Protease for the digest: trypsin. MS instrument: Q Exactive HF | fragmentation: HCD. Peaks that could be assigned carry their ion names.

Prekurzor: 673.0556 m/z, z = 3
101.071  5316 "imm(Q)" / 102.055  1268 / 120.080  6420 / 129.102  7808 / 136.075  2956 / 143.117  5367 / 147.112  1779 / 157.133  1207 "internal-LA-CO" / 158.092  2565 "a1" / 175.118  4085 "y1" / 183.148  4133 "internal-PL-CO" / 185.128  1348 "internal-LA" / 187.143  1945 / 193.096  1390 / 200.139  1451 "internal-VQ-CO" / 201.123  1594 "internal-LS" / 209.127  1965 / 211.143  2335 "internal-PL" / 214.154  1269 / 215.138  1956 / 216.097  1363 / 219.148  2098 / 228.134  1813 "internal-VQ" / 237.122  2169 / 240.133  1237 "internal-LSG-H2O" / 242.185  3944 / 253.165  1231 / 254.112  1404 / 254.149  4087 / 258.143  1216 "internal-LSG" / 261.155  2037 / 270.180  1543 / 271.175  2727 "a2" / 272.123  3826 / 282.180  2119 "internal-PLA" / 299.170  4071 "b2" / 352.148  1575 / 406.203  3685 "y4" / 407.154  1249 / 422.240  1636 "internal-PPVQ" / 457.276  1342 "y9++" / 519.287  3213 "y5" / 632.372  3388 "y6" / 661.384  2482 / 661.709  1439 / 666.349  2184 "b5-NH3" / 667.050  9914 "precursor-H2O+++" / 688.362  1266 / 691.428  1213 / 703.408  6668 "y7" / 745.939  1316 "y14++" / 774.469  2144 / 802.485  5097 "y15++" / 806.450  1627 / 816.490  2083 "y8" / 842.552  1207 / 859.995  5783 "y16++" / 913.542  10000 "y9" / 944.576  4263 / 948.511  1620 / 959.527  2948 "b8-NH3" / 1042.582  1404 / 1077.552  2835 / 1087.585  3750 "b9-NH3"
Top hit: (+57.02)-QLDIRPPVQPLALLSGSR (55%)
Neutral mass: 2016.145 Da